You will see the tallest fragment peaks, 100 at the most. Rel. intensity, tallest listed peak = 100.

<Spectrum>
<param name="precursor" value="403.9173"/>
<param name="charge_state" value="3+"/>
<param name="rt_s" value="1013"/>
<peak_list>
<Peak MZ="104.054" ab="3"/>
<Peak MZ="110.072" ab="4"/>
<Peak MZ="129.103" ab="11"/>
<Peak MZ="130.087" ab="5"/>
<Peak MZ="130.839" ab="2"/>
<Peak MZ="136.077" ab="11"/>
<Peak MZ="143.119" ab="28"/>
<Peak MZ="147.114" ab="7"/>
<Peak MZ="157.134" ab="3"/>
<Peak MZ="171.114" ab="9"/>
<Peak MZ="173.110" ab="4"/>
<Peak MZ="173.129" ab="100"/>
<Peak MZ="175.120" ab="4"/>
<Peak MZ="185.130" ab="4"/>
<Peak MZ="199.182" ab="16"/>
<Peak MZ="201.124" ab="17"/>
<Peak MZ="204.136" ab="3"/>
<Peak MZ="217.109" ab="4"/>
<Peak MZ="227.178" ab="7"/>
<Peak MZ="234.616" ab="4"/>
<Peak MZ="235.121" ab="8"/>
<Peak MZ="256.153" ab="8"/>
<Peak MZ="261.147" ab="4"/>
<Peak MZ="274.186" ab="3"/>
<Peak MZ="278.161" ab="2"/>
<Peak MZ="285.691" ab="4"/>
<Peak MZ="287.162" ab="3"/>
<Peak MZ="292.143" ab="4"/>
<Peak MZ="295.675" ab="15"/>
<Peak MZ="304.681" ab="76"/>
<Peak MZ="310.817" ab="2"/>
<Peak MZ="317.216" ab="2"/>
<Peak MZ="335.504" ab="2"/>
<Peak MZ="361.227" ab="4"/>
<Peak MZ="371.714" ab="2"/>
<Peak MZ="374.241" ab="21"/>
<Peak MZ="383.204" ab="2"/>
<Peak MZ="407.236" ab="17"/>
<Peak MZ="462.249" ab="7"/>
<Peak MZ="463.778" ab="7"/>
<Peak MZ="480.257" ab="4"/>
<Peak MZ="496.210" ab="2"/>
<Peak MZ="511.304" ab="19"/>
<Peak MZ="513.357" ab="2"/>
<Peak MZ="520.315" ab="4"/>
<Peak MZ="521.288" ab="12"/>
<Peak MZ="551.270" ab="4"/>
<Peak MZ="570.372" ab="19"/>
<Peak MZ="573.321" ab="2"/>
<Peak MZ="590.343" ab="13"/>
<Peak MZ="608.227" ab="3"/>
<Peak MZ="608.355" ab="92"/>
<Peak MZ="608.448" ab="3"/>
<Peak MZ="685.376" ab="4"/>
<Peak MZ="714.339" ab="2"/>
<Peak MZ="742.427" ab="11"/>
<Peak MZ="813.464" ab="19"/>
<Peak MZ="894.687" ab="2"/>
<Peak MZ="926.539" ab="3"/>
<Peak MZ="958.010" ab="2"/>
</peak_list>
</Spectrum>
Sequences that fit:
#1 AVLLAGDGPIRK: 99%
Modified residues: none
Formula: C54H96N16O15
Monoisotopic mass: 1208.7241 Da
Explained intensity: 25%
Backbone bonds with an ion: 7 of 11
Protein match: Sigma-54-dependent Fis family transcriptional regulator (C3Y92_14255, A0A4V0YR25)
Location: 379-390
Observed mass: 1208.730 Da
Explained peaks: y1 147.114 | y4 513.357 | y5 570.372 | y5 2+ 285.691 | y7 742.427 | y7 2+ 371.714 | y8 813.464 | y8 2+ 407.236 | y9 926.539 | y9 2+ 463.778 | y10 2+ 520.315 | b2 171.114 | y1-H2O 129.103 | y1-NH3 130.087 | y10-H2O 2+ 511.304 | a2 143.119

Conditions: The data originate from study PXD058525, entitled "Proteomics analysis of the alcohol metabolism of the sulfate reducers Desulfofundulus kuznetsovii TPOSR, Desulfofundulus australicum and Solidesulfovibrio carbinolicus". Conditions of this sample: material: cells; genotype: wild type; treatment: electron donor: ethanol; dose: 20 mM; medium: sulfate basal medium with cobalt and vitamin B12; time: mid-exponential phase. The protease here was trypsin. Data were collected with HCD fragmentation on Orbitrap Exploris 480.